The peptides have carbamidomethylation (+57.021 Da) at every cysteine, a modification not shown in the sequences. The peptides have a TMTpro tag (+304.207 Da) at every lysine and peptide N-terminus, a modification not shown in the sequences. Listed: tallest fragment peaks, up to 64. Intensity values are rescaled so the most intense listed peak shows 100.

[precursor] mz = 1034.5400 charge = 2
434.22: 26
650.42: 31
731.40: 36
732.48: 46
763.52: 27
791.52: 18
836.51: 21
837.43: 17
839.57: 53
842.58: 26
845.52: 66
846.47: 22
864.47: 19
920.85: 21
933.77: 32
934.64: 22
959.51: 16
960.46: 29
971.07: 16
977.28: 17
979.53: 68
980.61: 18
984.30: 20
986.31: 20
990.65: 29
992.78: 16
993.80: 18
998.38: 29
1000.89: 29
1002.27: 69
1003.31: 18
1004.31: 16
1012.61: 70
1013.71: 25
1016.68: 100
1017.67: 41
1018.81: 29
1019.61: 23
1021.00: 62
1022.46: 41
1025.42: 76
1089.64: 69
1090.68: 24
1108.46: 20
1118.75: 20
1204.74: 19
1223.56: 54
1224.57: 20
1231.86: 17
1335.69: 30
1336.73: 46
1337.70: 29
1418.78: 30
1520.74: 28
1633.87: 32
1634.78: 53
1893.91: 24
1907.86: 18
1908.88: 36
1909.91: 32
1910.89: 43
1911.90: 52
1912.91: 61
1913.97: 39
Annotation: 732.48 is y6; 845.52 is y7 +I; 960.46 is y8 +D; 1089.64 is y9 +E; 1204.74 is y10 +D; 1418.78 is y12 +LT; 1634.78 is y14 +SE; 434.22 is b1 +E; 650.42 is b3 +SE; 763.52 is b4 +L; 864.47 is b5 +T; 979.53 is b6 +D; 1108.46 is b7 +E; 1223.56 is b8 +D; 1336.73 is b9 +I; 1893.91 is b14; 1520.74 is b11-H2O; 1633.87 is b12-H2O; 836.51 is a5; 1025.42 is parent-H2O++; 980.61 is b6 13C; 1090.68 is y9 13C; 1224.57 is b8 13C; 1337.70 is b9 13C
Peptide call: ESELTDEDITTILER
Match confidence: 99%
Next best: none
Chemical formula: C81[13C]7H147N19[15N]2O35
Calculated monoisotopic mass: 2067.0544 Da
Mass error: +5.3 ppm
Matched intensity: 40%
Protein: SWI/SNF-related matrix-associated actin-dependent regulator of chromatin subfamily A member 1 (SMARCA1, P28370)
Precursor neutral mass: 2067.065 Da
Order not shown by the fragments: S2-E3, T10-E14

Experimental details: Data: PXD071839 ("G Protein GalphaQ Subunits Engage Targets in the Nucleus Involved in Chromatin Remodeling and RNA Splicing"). The biological material was derived from Homo sapiens. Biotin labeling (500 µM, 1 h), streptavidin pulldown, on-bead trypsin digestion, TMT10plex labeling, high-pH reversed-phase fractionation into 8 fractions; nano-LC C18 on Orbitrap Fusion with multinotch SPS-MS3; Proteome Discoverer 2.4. The sample: strain: HEK293A; material: cells; extract: streptavidin pulldown of biotinylated proteins; multiplexed conditions: Galphaq(Q209L)-TurboID, Galphaq(wild type)-TurboID, TurboID-CaaX control. enzyme=trypsin. The measurements used Orbitrap Fusion as the mass spectrometer and CID for fragmentation. Low-resolution MS/MS; allow 0.5 m/z on fragment masses.